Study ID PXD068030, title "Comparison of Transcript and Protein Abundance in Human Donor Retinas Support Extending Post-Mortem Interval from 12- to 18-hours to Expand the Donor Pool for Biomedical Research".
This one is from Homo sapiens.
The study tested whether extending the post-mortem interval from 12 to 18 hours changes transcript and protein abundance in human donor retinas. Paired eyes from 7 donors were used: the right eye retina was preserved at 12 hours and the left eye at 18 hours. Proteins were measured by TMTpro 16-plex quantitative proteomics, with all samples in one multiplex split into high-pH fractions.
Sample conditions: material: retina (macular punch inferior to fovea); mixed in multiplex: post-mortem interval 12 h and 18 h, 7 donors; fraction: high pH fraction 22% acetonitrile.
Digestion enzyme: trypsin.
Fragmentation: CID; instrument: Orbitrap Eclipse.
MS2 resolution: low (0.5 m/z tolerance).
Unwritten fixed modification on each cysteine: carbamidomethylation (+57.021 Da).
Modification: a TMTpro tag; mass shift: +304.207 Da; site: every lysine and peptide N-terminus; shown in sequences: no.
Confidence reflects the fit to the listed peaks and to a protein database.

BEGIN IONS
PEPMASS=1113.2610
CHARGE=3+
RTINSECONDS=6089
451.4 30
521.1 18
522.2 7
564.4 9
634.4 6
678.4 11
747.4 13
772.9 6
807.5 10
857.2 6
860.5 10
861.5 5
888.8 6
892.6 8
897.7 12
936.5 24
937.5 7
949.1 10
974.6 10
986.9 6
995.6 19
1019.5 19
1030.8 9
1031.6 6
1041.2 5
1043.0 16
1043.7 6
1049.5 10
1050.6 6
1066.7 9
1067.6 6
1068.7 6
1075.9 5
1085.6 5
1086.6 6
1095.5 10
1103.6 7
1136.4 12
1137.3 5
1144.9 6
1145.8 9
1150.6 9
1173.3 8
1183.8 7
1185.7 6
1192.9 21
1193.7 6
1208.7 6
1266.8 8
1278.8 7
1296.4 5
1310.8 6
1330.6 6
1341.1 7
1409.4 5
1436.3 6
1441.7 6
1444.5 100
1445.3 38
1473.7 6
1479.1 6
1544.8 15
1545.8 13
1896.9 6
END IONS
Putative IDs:
- DDVILNEPSADAPAALYQTIEENIK - 99%
Modifications: only the fixed ones
Chemical formula: C135[13C]14H239N31[15N]4O50
Error: +0.8 ppm
From protein: Integral membrane protein 2B (ITM2B, Q9Y287)
Location: 96-120
Species: Homo sapiens
Marked peaks: 1444.5 (b24 2+); 451.4 (y1); 936.5 (y5); 1192.9 (b20-H2O 2+); 1544.8 (b12); 1545.8 (b12 isotope); 747.4 (b4); 1136.4 (b19-H2O 2+); 897.7 (y13 2+); 678.4 (y3); 807.5 (y4); 860.5 (b5); 949.1 (b16 2+); 974.6 (b6); 1049.5 (y6); 1150.6 (y7); 564.4 (y2); 1030.8 (b17 2+); 892.6 (b15 2+); 1103.6 (b7); 1278.8 (y8); 937.5 (y5 isotope); 1441.7 (y9); 1896.9 (b16); 772.9 (b12 2+); 1050.6 (y6 isotope); 1473.7 (b11); 634.4 (b3); 1086.6 (b7-NH3); 857.2 (b14 2+); 1296.4 (y21 2+); 861.5 (b5 isotope)